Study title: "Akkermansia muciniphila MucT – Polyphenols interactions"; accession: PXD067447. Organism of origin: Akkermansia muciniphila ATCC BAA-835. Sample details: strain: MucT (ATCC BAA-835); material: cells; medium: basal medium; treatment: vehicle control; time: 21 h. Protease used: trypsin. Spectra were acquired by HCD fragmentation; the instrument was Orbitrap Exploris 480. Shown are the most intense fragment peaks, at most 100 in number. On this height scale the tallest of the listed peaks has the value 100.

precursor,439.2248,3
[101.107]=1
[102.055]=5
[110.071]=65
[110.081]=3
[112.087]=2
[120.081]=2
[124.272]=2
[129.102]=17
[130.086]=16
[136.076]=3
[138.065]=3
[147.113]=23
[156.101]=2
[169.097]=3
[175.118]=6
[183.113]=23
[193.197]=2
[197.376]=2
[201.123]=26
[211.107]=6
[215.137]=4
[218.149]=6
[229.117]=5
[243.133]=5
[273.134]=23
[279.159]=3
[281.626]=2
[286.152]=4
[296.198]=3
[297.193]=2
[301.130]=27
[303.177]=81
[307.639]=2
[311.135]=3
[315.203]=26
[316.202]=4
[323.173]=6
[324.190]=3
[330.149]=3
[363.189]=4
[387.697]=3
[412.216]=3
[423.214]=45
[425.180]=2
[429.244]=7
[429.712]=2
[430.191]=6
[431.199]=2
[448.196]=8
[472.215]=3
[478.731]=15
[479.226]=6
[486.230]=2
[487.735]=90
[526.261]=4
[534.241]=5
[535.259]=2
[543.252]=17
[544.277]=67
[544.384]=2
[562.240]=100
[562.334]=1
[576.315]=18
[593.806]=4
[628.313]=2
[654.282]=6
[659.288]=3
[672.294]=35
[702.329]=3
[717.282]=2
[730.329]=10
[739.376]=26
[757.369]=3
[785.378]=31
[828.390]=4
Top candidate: EVIEAERADQR [99%]
Modifications: none | Elemental formula: C53H90N18O21 | Mass error: -0.2 ppm | Bonds covered: 8 of 10 | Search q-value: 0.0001 | Source protein: 30S ribosomal protein S1 (Amuc_0247, B2UME1) | Residues: 166-176 | Measured neutral mass: 1314.653 Da
Peaks accounted for:
* 487.735 = y_8++
* 303.177 = y_2
* 544.277 = y_9++
* 423.214 = y_7++
* 201.123 = a_2
* 478.731 = y_8-H2O++
* 175.118 = y_1
* 211.107 = b_2-H2O
* 479.226 = y_8-NH3++
* 323.173 = y_5++
* 102.055 = a_1
* 229.117 = b_2
* 286.152 = y_2-NH3
* 593.806 = y_10++
* 828.390 = y_7-NH3
* 363.189 = y_9+++
* 387.697 = y_6++
* 324.190 = b_3-H2O
* 472.215 = y_4-NH3
* 628.313 = y_5-NH3
* 486.230 = int EAER
* 112.087 = R-NH3 immonium